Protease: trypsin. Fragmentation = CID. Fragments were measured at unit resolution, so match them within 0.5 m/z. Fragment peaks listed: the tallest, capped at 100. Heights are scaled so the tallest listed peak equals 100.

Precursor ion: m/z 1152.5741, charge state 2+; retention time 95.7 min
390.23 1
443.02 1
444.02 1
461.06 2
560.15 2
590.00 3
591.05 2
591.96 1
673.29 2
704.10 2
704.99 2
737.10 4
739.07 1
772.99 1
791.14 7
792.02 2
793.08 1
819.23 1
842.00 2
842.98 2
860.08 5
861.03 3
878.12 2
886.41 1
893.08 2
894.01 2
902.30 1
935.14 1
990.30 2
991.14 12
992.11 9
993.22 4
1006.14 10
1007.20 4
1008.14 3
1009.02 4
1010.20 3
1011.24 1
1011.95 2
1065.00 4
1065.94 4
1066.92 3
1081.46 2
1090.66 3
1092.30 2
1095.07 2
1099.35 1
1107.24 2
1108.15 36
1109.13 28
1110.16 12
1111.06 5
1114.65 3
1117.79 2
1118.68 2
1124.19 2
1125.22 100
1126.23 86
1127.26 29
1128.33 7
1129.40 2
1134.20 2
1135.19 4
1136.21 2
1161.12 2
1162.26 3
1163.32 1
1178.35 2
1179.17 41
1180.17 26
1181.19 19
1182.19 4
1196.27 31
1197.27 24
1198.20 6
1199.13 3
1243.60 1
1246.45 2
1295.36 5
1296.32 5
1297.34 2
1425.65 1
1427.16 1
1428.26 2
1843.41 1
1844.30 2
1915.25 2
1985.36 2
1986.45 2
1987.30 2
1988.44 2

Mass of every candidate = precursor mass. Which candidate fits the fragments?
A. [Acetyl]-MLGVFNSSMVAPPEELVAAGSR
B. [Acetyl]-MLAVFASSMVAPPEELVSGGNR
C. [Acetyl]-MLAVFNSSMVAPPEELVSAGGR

A
Matching the b and y ions to the spectrum gives 20 for A, 2 for B and 4 for C.

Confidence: 99%
Labelled peaks:
461.06,y5+
1125.22,y11+
1196.27,y12+
1295.36,y13+
590.00,b5+
791.14,b7+
1108.15,b10+
1179.17,b11+
860.08,b8-H2O+
991.14,b9-H2O+
1162.26,b11-NH3+
792.02,b7+ M+1
1109.13,b10+ M+1
1126.23,y11+ M+1
1163.32,b11-NH3+ M+1
1180.17,b11+ M+1
1197.27,y12+ M+1